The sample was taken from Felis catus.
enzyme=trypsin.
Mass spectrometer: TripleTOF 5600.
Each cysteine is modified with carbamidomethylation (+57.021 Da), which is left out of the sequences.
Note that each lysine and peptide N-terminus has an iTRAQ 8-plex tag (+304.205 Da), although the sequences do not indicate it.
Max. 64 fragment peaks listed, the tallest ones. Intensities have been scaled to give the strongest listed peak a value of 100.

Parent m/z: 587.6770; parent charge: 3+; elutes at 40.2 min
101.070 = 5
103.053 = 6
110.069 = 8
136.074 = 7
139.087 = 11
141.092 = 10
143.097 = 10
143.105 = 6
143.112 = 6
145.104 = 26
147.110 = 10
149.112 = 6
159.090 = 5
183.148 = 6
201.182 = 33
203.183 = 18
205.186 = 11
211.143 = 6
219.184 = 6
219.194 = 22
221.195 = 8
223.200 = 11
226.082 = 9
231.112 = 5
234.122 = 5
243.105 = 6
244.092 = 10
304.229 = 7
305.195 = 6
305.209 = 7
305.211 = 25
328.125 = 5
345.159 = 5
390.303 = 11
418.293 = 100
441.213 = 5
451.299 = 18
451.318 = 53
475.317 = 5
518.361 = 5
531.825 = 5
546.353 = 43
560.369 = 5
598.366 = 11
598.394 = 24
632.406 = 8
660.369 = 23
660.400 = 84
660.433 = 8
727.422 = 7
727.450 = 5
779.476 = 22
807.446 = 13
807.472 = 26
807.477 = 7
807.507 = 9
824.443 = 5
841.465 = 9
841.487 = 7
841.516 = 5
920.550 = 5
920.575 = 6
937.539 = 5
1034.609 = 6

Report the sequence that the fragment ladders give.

The precursor appears at m/z 587.6770 with charge 3+; its neutral mass is 1760.009 Da.

The y-ion series, read from the C-terminus, with a start of 19.018 (water plus a proton):
y1 451.318: +432.300 = K(+304.21)
y2 598.394: +147.076 = F
y3 727.422: +129.028 = E
y4 841.465: +114.043 = N
From the end of the y ladder to the whole peptide (MH+): 919.55 = a gap, not read here

Stepping through the b ions from the N-terminus, beginning from a proton (1.007):
b1 418.293: +417.286 = L/I with the terminal +304.21
b2 546.353: +128.060 = Q
b3 660.400: +114.047 = N
b4 807.472: +147.072 = F
b5 920.550: +113.078 = L/I
b6 1034.609: +114.059 = N
Difference between MH+ less water and the last b ion: 708.40 = a gap, not read here

Matched to IQNFLNEFK, 1760.008 Da calc. The masses do not tell L from I, so that choice is not read from the ladders.

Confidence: secure, 99%
Identified fragments: 101.070 = Q immonium, 226.082 = int. NE-H2O, 244.092 = int. NE, 305.211 = tag ion, 390.303 = a1, 418.293 = b1, 451.318 = y1, 518.361 = a2, 546.353 = b2, 598.394 = y2, 632.406 = a3, 660.400 = b3, 727.422 = y3, 779.476 = a4, 807.472 = b4, 824.443 = y4-NH3, 841.465 = y4, 920.550 = b5, 937.539 = y5-NH3, 1034.609 = b6